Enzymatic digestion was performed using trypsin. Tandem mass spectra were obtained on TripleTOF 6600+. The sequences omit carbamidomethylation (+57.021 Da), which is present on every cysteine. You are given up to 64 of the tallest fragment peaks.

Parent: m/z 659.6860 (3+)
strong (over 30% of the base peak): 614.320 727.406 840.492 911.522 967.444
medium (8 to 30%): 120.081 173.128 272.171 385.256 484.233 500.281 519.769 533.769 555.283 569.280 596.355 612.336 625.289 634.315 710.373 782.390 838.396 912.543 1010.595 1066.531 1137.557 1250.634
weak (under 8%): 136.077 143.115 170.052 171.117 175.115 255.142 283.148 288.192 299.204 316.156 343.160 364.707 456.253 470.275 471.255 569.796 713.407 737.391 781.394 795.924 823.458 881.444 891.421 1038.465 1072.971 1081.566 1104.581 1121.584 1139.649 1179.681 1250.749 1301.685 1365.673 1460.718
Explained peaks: y2 +PR at 272.171; y3 +L at 385.256; y4 +D at 500.281; y5 +N at 614.320; y6 +L at 727.406; y7 +L at 840.492; y8 +A at 911.522; y9 +V at 1010.595; y10 +E at 1139.649; b3 +LGK at 299.204; b5 +GD at 471.255; b6 +Y at 634.315; b7 +F at 781.394; b8 +G at 838.396; b9 +E at 967.444; b9 2+ at 484.233; b10 +V at 1066.531; b10 2+ at 533.769; b11 +A at 1137.557; b11 2+ at 569.280; b12 +L at 1250.634; y2-NH3 at 255.142; y6-NH3 at 710.373; y7-NH3 at 823.458; b14-NH3 at 1460.718; internal-LND at 343.160; imm F at 120.081; imm Y at 136.077
Sequence: LGKGDYFGEVALLNDLPR, 99%
Modified residues: none; Formula: C90H141N23O27; Calculated monoisotopic mass: 1976.0367 Da; Error: -0.3 ppm; Bonds covered: 13 of 17; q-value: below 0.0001; Precursor neutral mass: 1976.036 Da; Order taken from the database: L1-K3, G4-D5, P17-R18